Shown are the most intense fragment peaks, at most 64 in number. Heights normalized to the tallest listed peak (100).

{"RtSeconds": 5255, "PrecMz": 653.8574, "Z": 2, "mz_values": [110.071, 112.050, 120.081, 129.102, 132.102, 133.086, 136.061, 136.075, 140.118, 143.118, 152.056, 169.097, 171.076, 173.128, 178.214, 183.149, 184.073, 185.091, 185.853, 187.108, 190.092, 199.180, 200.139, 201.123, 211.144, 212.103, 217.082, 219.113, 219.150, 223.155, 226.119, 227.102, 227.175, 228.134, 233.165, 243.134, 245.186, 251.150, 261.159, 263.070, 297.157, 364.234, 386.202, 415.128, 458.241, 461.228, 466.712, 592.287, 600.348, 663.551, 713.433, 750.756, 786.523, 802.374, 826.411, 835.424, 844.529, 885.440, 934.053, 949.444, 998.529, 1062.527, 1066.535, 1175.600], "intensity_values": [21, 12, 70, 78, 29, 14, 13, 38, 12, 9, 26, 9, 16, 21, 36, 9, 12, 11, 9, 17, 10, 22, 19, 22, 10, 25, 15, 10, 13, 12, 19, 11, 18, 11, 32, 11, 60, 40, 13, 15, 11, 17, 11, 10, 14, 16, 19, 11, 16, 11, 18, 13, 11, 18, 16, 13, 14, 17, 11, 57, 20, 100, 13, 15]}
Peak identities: {"120.081": "imm(F)", "132.102": "y1+", "173.128": "a2+", "201.123": "b2+", "227.175": "y2-H2O+", "245.186": "y2+", "466.712": "b8-NH3++", "600.348": "int(PNKFL)", "713.433": "int(PNKFLL)", "802.374": "b7+", "844.529": "y7+", "885.440": "b8-CH4SO+", "949.444": "b8+", "998.529": "b9-CH4SO+", "1062.527": "b9+", "1175.600": "b10+"}
Top candidate: SLM(+15.99)DPNKFLLL (almost certain, 99%)
Formula: C60H99N13O17S
Calculated mass: 1305.7003 Da
Precursor error: -0.0 ppm
Explained intensity: 39%
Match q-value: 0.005
Protein match: E3 ubiquitin-protein ligase UBR1 (UBR1, Q8IWV7)
Location: 700-710
Neutral mass: 1305.700 Da
Stretches of unproven order: S1-L2, M3-D4, P5-K7

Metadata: Sample from Homo sapiens. Conditions of this sample: extract: HLA-I bound peptides (immunoprecipitation). Prep note: protease digestion skipped. Instrument used: Orbitrap Fusion Lumos. Fragmentation used: HCD.